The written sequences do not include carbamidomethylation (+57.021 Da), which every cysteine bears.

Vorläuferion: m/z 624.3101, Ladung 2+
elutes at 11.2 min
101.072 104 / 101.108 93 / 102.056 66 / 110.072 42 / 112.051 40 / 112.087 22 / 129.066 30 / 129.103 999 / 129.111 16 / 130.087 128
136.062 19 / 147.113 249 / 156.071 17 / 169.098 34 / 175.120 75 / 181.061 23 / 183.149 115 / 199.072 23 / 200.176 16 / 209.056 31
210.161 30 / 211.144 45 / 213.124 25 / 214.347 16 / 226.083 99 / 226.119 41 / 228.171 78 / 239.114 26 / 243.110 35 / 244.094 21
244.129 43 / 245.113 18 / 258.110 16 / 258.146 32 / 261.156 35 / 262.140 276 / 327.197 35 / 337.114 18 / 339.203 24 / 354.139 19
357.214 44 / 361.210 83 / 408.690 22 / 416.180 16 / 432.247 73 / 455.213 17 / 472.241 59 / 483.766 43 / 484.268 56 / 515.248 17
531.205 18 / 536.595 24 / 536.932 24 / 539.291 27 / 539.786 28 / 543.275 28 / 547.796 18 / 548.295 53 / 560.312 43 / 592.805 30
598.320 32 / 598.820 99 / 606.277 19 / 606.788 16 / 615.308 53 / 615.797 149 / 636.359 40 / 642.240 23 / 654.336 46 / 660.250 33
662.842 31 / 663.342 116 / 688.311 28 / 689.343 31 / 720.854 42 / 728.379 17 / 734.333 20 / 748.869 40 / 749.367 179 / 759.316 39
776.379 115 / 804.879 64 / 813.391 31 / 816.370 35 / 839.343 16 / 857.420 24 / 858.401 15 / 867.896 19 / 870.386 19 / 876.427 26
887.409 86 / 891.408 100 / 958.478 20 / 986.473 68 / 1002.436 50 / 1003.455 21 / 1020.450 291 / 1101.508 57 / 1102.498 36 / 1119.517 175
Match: KVEDSEQAVDK - 99%
Modifications: none
Elemental formula: C51H86N14O22
Theoretical neutral mass: 1246.6041 Da
Precursor error: +1.2 ppm
Matched intensity: 62%
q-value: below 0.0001
Source protein: BRCA1-A complex subunit Abraxas 1 (ABRAXAS1, Q6UWZ7)
Organism: Homo sapiens
Residues whose order the peaks leave open: none
Identified fragments:
147.113	y1
262.140	y2
361.210	y3
432.247	y4
689.343	y6
776.379	y7
891.408	y8
1020.450	y9
1119.517	y10
228.171	b2
357.214	b3
472.241	b4
688.311	b6
816.370	b7
408.690	b7++
887.409	b8
986.473	b9
1101.508	b10
129.103	y1-H2O
130.087	y1-NH3
244.129	y2-H2O
245.113	y2-NH3
543.275	y5-NH3
1002.436	y9-H2O
1102.498	y10-NH3
210.161	b2-H2O
211.144	b2-NH3
339.203	b3-H2O
455.213	b4-NH3
870.386	b8-NH3
101.108	a1
200.176	a2
615.308	p-H2O++
615.797	p-NH3++
258.110	internal-EQ
416.180	internal-SEQA
101.072	Imm-Q
102.056	Imm-E

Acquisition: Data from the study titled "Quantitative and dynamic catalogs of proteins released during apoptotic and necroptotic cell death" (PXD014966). Species: Homo sapiens. Urea denaturation and sonication, DTT reduction, iodoacetamide alkylation, LysC/trypsin overnight digestion, C18 StageTip cleanup; label-free LC-MS/MS on Orbitrap instruments. The peptides come from proteins digested with trypsin. Tandem mass spectra were obtained by HCD.